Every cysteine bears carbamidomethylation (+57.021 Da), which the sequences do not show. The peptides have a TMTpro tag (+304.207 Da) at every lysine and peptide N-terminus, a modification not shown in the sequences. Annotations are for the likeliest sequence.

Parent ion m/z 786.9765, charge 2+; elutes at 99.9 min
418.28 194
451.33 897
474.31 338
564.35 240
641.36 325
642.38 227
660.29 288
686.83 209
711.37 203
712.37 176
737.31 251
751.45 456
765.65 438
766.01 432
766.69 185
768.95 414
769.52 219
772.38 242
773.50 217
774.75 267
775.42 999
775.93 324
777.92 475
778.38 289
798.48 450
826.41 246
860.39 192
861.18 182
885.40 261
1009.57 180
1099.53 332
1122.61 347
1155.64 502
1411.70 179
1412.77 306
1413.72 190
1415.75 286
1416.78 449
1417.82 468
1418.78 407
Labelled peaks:
418.28,b_1
451.33,y_1
564.35,y_2
660.29,b_3
711.37,y_3
775.42,b_4
777.92,parent-H2O++
798.48,y_4
1009.57,b_6
1122.61,b_7
1155.64,y_7
Proposed peptide: ILEDSFLK 0.99
PTMs: only the fixed ones; Precursor error: -2.3 ppm; Bonds covered: 6 of 7; Protein: Zinc fingers and homeoboxes protein 2 (ZHX2, Q9Y6X8); Order taken from the database: L2-E3

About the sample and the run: In terms of species, the sample is from Homo sapiens. Ramos cells treated with competitors (50 µM, 3 h) then alkyne probes (10 µM, 1 h); lysate click-conjugated to biotin-azide, streptavidin-enriched, on-bead trypsin digest, TMT labelled, fractionated; C18 nanoLC, Orbitrap MS3-based TMT quantification. Conditions of this sample: strain: Ramos; material: cells; extract: streptavidin enrichment of probe-labelled proteins (protein-directed ABPP); method: TMT multiplex, MS3, Orbitrap; multiplexed conditions: DMSO or competitors FWG-1A, FWG-1B, FWG-2A, FWG-2B (50 µM, 3 h) followed by alkyne probes FWG-3A, FWG-3B, FWG-4A, FWG-4B (10 µM, 1 h); fraction: 08. Digestion enzyme: trypsin. The experiment used CID for fragmentation. The fragment scans are low resolution (about ±0.5 m/z).